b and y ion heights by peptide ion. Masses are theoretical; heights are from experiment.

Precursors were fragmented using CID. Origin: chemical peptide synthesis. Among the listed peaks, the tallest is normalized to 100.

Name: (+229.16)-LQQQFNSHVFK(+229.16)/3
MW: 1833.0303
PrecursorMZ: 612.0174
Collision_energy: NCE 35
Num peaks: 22
343.254 3 b1
376.276 14 y1
380.239 8 y4^2+
423.755 5 y5^2+
471.313 6 b2
480.777 3 y6^2+
523.344 100 y2
554.311 3 y7^2+
599.371 11 b3
606.820 2 b8^2+
622.413 38 y3
656.354 35 b9^2+
682.370 4 y9^2+
727.430 12 b4
729.888 5 b10^2+
746.399 1 y10^2+
759.471 8 y4
846.503 5 y5
874.498 9 b5
960.546 2 y6
988.541 13 b6
1075.573 16 b7

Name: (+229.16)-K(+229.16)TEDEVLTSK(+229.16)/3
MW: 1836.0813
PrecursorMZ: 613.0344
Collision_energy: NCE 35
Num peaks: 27
294.218 3 b1^2+
344.742 3 b2^2+
376.276 26 y1
388.758 3 y5^2+
409.263 12 b3^2+
453.279 1 y6^2+
463.308 27 y2
466.776 91 b4^2+
531.298 100 b5^2+
564.355 57 y3
575.314 8 y8^2+
580.832 70 b6^2+
587.428 13 b1
625.838 3 y9^2+
637.374 33 b7^2+
677.440 40 y4
687.898 12 b8^2+
688.476 11 b2
731.414 7 b9^2+
776.508 16 y5
817.518 3 b3
905.551 26 y6
932.545 3 b4
1020.577 4 y7
1061.588 3 b5
1160.656 3 b6
1273.740 2 b7

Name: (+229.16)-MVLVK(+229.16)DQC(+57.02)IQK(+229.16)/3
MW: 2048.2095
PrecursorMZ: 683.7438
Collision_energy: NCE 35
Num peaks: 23
361.211 11 b1
376.276 11 y1
460.279 13 b2
504.334 13 y2
515.348 12 b5^2+
572.862 100 b6^2+
573.363 53 b3
617.418 11 y3
636.891 17 b7^2+
672.432 9 b4
689.400 4 y7^2+
716.906 15 b8^2+
738.934 14 y8^2+
773.448 11 b9^2+
777.449 11 y4
795.476 26 y9^2+
837.478 18 b10^2+
845.010 35 y10^2+
905.508 42 y5
1020.535 10 y6
1029.689 1 b5
1144.716 5 b6
1432.806 2 b8

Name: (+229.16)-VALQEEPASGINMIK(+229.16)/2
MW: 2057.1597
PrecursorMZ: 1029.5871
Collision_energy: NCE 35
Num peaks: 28
329.239 9 b1
376.276 22 y1
400.276 20 b2
489.360 11 y2
513.360 20 b3
620.400 7 y3
641.418 27 b4
734.443 18 y4
770.461 41 b5
847.527 5 y5
899.504 81 b6
904.549 16 y6
991.581 16 y7
996.556 11 b7
1062.618 5 y8
1067.593 9 b8
1154.625 7 b9
1159.671 100 y9
1211.647 6 b10
1288.713 21 y10
1324.731 9 b11
1417.756 19 y11
1438.774 7 b12
1545.814 10 y12
1569.814 7 b13
1658.898 7 y13
1682.898 11 b14
1729.936 10 y14

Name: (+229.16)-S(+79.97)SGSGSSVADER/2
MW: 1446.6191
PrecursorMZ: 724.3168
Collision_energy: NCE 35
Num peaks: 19
304.162 100 y2
397.169 9 b1
419.188 4 y3
484.201 1 b2
490.226 7 y4
541.222 4 b3
589.294 3 y5
628.254 2 b4
685.276 34 b5
763.358 5 y7
772.308 2 b6
820.380 9 y8
907.412 5 y9
958.408 2 b8
964.433 8 y10
1029.445 9 b9
1051.465 18 y11
1144.472 59 b10
1273.515 5 b11

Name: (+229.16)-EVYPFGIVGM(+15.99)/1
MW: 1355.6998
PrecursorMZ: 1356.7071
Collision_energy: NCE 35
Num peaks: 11
458.281 12 b2
621.345 50 b3
718.397 6 b4
736.370 24 y7
865.466 23 b5
899.433 14 y8
922.487 34 b6
998.502 3 y9
1035.571 86 b7
1134.640 100 b8
1191.661 40 b9

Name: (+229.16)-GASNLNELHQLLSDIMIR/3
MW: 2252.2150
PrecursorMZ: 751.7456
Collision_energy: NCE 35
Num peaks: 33
266.667 3 y4^2+
288.203 1 y2
358.229 2 b2
419.243 5 y3
445.261 2 b3
480.781 1 y8^2+
532.328 40 y4
544.810 2 y9^2+
559.304 9 b4
583.312 30 b9^2+
613.340 33 y10^2+
647.354 100 y5
669.882 17 y11^2+
672.388 14 b5
703.883 71 b11^2+
734.387 40 y6
760.425 10 b12^2+
786.431 8 b6
791.424 3 y13^2+
803.941 3 b13^2+
847.471 41 y7
861.455 44 b14^2+
904.988 3 y15^2+
915.473 37 b7
917.997 11 b15^2+
948.504 2 y16^2+
960.555 46 y8
984.023 12 y17^2+
1028.557 48 b8
1040.059 5 b17^2+
1088.613 34 y9
1165.616 5 b9
1225.672 13 y10

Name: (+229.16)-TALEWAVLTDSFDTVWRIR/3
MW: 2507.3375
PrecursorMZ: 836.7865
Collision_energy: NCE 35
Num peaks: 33
288.203 3 y2
331.218 4 b1
365.230 3 y5^2+
402.255 6 b2
473.267 23 y7^2+
515.339 8 b3
546.801 2 y8^2+
590.317 100 y9^2+
630.383 7 y4
644.382 27 b4
647.831 7 y10^2+
698.354 4 y11^2+
729.452 5 y5
754.896 7 y12^2+
804.431 21 y13^2+
830.461 18 b5
901.498 27 b6
932.989 10 y15^2+
945.526 3 y7
997.510 5 y16^2+
1000.567 24 b7
1054.052 14 y17^2+
1089.571 17 y18^2+
1111.078 25 b17^2+
1113.651 10 b8
1167.620 24 b18^2+
1179.627 4 y9
1214.698 3 b9
1294.654 2 y10
1329.725 24 b10
1395.702 1 y11
1416.757 1 b11
1678.853 20 b13

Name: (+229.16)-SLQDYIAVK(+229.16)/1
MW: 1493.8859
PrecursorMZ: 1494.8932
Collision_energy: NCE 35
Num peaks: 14
430.286 1 b2
475.344 7 y2
546.381 19 y3
558.345 6 b3
659.465 7 y4
673.372 64 b4
822.529 46 y5
836.435 51 b5
937.556 10 y6
949.519 67 b6
1020.556 100 b7
1065.614 7 y7
1119.625 97 b8
1178.698 9 y8

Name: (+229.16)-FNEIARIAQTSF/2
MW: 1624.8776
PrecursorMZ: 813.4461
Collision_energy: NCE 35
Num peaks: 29
253.118 2 y2
354.166 2 y3
377.239 14 b1
411.727 2 y7^2+
447.246 2 y8^2+
480.777 19 b6^2+
482.225 1 y4
491.282 10 b2
503.788 2 y9^2+
537.319 9 b7^2+
553.262 6 y5
568.309 4 y10^2+
572.837 17 b8^2+
620.324 55 b3
625.330 11 y11^2+
636.867 35 b9^2+
666.346 24 y6
687.391 68 b10^2+
730.907 100 b11^2+
733.408 44 b4
822.447 11 y7
893.484 21 y8
960.546 15 b6
1006.568 44 y9
1073.630 8 b7
1135.611 11 y10
1144.668 16 b8
1249.654 38 y11
1272.726 9 b9

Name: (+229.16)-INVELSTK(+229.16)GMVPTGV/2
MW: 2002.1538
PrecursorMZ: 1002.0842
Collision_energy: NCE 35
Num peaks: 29
343.254 8 b1
373.208 4 y4
457.297 4 b2
472.277 4 y5
556.366 6 b3
660.339 4 y7
672.419 8 b8^2+
685.408 8 b4
700.929 8 b9^2+
766.450 80 b10^2+
773.939 2 y13^2+
798.492 7 b5
815.984 100 b11^2+
830.961 5 y14^2+
864.510 6 b12^2+
885.524 10 b6
915.034 12 b13^2+
943.545 11 b14^2+
1017.596 2 y8
1118.644 1 y9
1205.676 6 y10
1318.760 4 y11
1343.830 2 b8
1400.851 2 b9
1447.803 10 y12
1531.892 6 b10
1630.960 10 b11
1660.914 12 y14
1829.061 1 b13